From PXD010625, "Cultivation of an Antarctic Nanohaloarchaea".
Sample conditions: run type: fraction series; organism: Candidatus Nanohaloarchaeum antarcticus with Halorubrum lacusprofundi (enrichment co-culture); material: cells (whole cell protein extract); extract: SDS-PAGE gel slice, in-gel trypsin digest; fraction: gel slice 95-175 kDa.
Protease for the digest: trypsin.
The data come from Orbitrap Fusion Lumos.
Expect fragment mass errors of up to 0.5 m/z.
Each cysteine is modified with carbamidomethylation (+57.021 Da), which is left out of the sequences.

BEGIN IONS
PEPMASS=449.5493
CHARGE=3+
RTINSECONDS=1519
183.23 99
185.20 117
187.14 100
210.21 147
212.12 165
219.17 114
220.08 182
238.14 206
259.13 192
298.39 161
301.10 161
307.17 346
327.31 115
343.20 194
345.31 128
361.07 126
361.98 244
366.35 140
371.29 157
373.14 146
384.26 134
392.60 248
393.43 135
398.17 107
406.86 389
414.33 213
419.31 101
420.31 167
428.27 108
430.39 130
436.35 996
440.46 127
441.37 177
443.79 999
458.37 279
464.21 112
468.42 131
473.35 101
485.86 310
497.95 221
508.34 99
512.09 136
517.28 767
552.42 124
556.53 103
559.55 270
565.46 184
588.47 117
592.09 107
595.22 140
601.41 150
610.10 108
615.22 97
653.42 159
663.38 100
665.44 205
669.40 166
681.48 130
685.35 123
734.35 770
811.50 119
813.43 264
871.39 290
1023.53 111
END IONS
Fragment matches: 212.12 b(2)-H2O; 259.13 y(4) 2+; 307.17 y(2); 406.86 y(10) 3+ or b(7)-H2O 2+; 420.31 y(3); 436.35 y(7) 2+; 443.79 precursor-H2O 3+; 464.21 b(8) 2+; 485.86 y(8) 2+; 517.28 y(4); 559.55 y(9) 2+; 610.10 y(10) 2+; 734.35 y(6); 871.39 y(7)
Best candidate: QTFVHGCPLCK 99%
Modifications: only the fixed ones
Formula: C58H91N17O16S2
Theoretical neutral mass: 1345.6271 Da
Precursor mass error: -0.8 ppm
Intensity explained: 44%
Cleavages seen: 8 of 10
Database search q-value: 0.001